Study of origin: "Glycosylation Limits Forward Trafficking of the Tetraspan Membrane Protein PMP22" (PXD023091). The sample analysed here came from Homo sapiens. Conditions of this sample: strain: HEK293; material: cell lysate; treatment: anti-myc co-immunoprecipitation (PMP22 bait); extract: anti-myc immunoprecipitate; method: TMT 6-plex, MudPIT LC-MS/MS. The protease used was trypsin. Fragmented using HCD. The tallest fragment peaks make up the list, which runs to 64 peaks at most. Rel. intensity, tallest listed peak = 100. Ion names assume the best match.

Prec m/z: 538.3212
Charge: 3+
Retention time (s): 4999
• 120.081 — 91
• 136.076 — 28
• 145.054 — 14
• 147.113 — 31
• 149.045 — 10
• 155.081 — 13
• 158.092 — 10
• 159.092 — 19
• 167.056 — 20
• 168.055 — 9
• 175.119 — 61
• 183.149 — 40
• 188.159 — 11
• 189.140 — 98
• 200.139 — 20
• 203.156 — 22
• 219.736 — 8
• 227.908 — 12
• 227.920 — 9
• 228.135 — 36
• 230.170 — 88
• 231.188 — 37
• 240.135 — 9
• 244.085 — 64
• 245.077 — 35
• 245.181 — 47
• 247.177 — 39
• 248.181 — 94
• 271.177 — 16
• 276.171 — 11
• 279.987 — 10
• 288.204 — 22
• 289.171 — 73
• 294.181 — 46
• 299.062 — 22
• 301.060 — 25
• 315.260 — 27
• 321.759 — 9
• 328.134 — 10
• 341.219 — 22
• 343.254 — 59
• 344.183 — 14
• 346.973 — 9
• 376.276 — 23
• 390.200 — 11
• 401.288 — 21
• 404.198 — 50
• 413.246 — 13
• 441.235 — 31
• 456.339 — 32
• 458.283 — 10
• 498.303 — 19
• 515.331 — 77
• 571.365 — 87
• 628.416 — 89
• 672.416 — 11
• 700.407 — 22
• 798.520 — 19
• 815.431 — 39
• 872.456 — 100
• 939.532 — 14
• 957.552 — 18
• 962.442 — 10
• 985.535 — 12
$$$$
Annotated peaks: y1 +R 175.12, y2 +I 288.20, y3 +L 401.29, y4 +N 515.33, y5 +L 628.42, y7 +GL 798.52, b1 +[TMT6plex]-I 343.25, b2 +I 456.34, b3 +D 571.37, b4 +E 700.41, b5 +D 815.43, b6 +G 872.46, b7 +L 985.54, y1-17 158.09, y2-17 271.18, y4-17 498.30, a1 315.26, a4 672.42, a7 957.55, internal-LLN 341.22, intact tag 230.17
Proposed peptide: [TMT6plex]-IIDEDGLLNLIR
How sure: very strong
Elemental formula: C69[13C]4H126N17[15N]O22 | Calculated monoisotopic mass: 1611.9399 Da | Precursor error: +1.2 ppm | Bonds covered: 11 of 11 | Neutral mass: 1611.942 Da